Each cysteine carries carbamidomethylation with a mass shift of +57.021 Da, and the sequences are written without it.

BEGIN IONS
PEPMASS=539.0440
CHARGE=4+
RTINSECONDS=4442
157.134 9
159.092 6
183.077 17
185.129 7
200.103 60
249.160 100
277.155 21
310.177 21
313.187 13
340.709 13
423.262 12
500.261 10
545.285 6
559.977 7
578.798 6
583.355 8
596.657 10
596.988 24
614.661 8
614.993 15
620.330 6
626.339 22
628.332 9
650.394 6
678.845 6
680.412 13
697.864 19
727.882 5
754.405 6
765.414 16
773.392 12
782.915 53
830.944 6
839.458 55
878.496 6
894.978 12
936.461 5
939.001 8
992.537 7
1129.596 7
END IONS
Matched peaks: 310.177 -> y2 | 423.262 -> y3 | 650.394 -> y5 | 765.414 -> y6 | 878.496 -> y7 | 992.537 -> y8 | 1129.596 -> y9 | 697.864 -> y11++ | 754.405 -> y12++ | 782.915 -> y13++ | 839.458 -> y14++ | 559.977 -> y14+++ | 939.001 -> y16++ | 626.339 -> y16+++ | 277.155 -> b2 | 620.330 -> y10-H2O++ | 830.944 -> y14-NH3++ | 894.978 -> y15-NH3++ | 249.160 -> a2 | 157.134 -> internal LA-CO | 185.129 -> internal LA | 200.103 -> internal AQ | 313.187 -> internal LAQ
Interpretation: YLAQIGIHQHNIDQVLYK (prob. 99%)
Modified residues: none | Precursor mass error: +1.8 ppm | Cleavages seen: 12 of 17 | Measured neutral mass: 2152.147 Da | Residues the ladder does not order: Y1-L2, A3-Q4, H8-Q9, Q14-V15, Y17-K18

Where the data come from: The study covers Caenorhabditis briggsae and Pristionchus pacificus. Digestion enzyme: trypsin. How were the spectra acquired? On Q Exactive Plus, using HCD.